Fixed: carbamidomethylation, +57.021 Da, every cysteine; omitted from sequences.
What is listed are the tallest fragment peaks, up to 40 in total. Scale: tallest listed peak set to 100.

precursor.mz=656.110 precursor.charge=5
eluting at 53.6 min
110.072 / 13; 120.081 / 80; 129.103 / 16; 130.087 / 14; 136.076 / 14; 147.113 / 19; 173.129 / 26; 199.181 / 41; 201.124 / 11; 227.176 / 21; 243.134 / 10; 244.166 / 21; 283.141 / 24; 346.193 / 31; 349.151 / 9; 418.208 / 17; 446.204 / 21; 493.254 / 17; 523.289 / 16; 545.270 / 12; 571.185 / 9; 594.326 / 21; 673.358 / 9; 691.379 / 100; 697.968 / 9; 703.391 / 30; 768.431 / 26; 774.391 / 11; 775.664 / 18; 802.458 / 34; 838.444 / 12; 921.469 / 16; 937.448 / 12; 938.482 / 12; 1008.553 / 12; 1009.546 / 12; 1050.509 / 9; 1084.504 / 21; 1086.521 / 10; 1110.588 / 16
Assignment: DIEMVDEGWWRGRCHGHFGLFPANYVK
Conf.: 0.60
Also possible: -
Annotated peaks:
mz,ion
691.379,y6
120.081,immonium F
346.193,y6++
283.141,int PAN
446.204,int PANY
594.326,y5
147.113,y1
523.289,y4
129.103,y1-H2O
136.076,immonium Y
130.087,y1-NH3
110.072,immonium H
545.270,int PANYV
838.444,y7
1008.553,y9
201.124,a2
243.134,int IE
349.151,int ANY

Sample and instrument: The biological source of the sample is Homo sapiens. The spectra were recorded with HCD fragmentation.